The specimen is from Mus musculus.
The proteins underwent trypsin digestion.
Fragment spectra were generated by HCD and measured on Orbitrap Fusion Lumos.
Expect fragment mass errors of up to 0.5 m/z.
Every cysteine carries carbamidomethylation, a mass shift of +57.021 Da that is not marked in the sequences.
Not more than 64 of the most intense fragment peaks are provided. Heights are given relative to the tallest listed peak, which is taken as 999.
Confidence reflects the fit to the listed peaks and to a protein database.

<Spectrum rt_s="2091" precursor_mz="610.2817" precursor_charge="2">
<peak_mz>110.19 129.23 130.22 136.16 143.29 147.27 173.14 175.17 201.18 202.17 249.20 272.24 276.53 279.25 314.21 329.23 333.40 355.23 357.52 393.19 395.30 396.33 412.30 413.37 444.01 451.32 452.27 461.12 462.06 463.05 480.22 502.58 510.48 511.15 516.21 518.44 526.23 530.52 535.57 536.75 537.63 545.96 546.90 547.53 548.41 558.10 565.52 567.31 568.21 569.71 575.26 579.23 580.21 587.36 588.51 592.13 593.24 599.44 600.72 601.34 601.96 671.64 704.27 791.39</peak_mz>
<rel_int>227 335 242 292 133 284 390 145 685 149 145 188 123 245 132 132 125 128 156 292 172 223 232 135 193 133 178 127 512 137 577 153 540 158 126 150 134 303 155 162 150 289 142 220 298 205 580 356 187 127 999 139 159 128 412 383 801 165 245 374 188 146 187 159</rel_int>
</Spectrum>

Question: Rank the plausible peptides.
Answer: AEIDSHSFGEK
Posterior probability: 0.99

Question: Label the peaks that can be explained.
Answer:
immonium H: 110.19
y(1)-H2O: 129.23
y(1): 147.27
a(2): 173.14
b(2): 201.18
b(3): 314.21
y(3): 333.40
y(7)++: 396.33
y(4): 480.22
y(9)++: 510.48
b(5): 516.21
y(5): 567.31
y(10)++: 575.26
parent-H2O++: 601.34
y(6): 704.27
y(7): 791.39

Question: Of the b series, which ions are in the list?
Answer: b2, b3 and b5.

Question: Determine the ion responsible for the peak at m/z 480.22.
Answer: It is y(4) at m/z 480.22: the last 4 residues (FGEK), charge 1+.

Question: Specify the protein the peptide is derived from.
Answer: BCL2/adenovirus E1B 19 kDa protein-interacting protein 3 (Bnip3, O55003), residues 73 to 83.